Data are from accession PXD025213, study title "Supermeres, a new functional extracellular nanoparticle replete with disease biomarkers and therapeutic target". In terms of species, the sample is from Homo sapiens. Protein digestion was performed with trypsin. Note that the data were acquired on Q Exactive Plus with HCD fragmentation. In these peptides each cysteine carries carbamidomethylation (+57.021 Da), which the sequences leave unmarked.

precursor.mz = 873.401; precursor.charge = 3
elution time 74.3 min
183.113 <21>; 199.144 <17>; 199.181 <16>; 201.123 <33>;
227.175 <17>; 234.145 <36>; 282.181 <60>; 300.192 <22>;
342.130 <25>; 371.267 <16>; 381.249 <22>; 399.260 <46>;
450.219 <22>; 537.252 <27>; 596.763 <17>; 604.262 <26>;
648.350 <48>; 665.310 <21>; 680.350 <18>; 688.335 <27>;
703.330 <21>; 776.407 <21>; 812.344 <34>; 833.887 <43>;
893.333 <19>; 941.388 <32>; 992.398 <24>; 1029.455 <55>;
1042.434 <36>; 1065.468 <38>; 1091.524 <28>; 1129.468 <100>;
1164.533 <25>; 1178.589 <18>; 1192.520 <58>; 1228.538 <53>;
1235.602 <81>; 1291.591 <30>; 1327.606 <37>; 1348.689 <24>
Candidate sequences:
1. VTVVCEPEDYVVVSTEM[+15.9949]QSSESK (firm, 99%)
Bond coverage: 16 of 22 | Protein match: Bifunctional purine biosynthesis protein ATIC (ATIC, P31939) | Position in protein: 142-164
Peak labels: 234.145: y2+, 450.219: y4+, 537.252: y5+, 665.310: y6+, 812.344: y7+, 941.388: y8+, 1042.434: y9+, 1129.468: y10+, 1228.538: y11+, 1327.606: y12+, 201.123: b2+, 300.192: b3+, 399.260: b4+, 688.335: b6+, 1029.455: b9+, 1192.520: b10+, 1291.591: b11+, 1065.468: y10-CH4SO+, 1164.533: y11-CH4SO+, 183.113: b2-H2O+, 282.181: b3-H2O+, 381.249: b4-H2O+, 371.267: a4+, 199.144: int VV, 342.130: int PED, 604.262: int PEDYV, 703.330: int PEDYVV